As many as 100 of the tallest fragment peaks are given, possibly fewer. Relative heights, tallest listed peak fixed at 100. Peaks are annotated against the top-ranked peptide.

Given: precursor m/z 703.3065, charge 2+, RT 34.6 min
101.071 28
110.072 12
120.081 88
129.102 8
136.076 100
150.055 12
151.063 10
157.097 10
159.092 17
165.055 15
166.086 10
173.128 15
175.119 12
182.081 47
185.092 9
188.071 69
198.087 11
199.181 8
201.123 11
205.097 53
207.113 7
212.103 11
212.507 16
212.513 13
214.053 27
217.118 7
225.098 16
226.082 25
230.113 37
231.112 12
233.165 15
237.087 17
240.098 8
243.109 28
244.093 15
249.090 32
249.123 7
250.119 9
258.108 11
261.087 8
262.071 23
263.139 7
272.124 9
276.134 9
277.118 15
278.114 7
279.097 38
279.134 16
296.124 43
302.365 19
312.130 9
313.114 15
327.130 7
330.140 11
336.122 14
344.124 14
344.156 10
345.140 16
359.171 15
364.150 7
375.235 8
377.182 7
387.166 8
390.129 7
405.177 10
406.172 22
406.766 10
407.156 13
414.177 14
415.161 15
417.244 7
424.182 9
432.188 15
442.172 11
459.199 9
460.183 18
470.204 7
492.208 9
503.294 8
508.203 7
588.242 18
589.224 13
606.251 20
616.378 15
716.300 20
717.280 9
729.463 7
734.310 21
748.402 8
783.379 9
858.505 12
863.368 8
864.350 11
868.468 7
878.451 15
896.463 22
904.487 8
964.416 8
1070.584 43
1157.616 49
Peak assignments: y1 at 182.081, y2 at 296.124, y3 at 424.182, b2 at 243.109, b3 at 330.140, b5 at 606.251, b6 at 734.310, y2-H2O at 278.114, y2-NH3 at 279.097, y3-H2O at 406.172, y3-NH3 at 407.156, y4-NH3 at 508.203, b2-H2O at 225.098, b2-NH3 at 226.082, b3-H2O at 312.130, b3-NH3 at 313.114, b4-H2O at 459.199, b4-NH3 at 460.183, b5-H2O at 588.242, b5-NH3 at 589.224, b6-H2O at 716.300, b6-NH3 at 717.280, b7-H2O at 863.368, b7-NH3 at 864.350, b8-H2O at 964.416, a1 at 101.071, internal TQN at 344.156, internal QFT-H2O at 359.171, internal SFE at 364.150, internal QFT at 377.182, internal FEQ-H2O at 387.166, internal FEQ at 405.177, internal SFEQ at 492.208, immonium F at 120.081, immonium Y at 136.076
Candidate sequences: {"QNSFEQFTQNY": 0.99}
Elemental formula: C62H84N16O22 | Calculated monoisotopic mass: 1404.5946 Da | Bond coverage: 7 of 10 | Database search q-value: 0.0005 | Neutral mass: 1404.598 Da | Termini: one end was not made by the enzyme | Order not fixed by the main ion series: Q1-N2, F4-E5, F7-T8

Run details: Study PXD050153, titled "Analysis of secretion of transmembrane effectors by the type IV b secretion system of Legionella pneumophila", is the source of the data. The specimen is from Legionella pneumophila. The peptides result from digestion with trypsin. Peptides were fragmented with HCD and the spectra were recorded on Q Exactive.